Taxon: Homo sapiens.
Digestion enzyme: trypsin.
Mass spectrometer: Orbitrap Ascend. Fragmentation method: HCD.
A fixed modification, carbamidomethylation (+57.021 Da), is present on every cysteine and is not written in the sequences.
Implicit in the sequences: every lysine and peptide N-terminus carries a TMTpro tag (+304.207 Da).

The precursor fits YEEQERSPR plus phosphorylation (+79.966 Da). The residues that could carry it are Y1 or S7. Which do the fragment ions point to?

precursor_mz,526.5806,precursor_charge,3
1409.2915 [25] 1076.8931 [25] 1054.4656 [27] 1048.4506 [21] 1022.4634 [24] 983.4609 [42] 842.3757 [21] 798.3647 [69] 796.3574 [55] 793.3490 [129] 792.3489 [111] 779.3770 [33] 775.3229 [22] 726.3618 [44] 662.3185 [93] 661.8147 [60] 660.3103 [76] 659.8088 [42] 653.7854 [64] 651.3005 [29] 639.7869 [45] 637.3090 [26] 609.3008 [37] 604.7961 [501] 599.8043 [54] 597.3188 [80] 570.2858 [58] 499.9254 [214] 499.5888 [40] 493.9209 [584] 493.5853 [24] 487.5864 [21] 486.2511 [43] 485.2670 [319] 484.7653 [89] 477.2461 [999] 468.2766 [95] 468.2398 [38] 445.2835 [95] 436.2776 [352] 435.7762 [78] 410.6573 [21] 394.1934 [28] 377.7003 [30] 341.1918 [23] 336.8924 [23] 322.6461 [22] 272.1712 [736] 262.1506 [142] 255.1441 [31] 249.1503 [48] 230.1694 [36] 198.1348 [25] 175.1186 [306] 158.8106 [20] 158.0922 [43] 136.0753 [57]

Answer: S7 (YEEQERS(ph)PR). Putting the modification on S7 matches b(1) at 468.2766, b(6)^2+ at 570.2858 and b(2) at 597.3188; putting it on Y1 does not.

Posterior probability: 99%
Peak assignments: 136.0753: imm(Y), 158.0922: y(1)-NH3, 175.1186: y(1), 249.1503: y(4)-H3PO4^2+, 255.1441: y(2)-NH3, 272.1712: y(2), 341.1918: y(3)-H3PO4, 377.7003: y(6)-H3PO4^2+, 468.2766: b(1), 493.9209: parent-H3PO4^3+, 570.2858: b(6)^2+, 597.3188: b(2), 604.7961: b(7)-H3PO4^2+, 653.7854: b(7)^2+, 726.3618: b(3), 983.4609: b(5)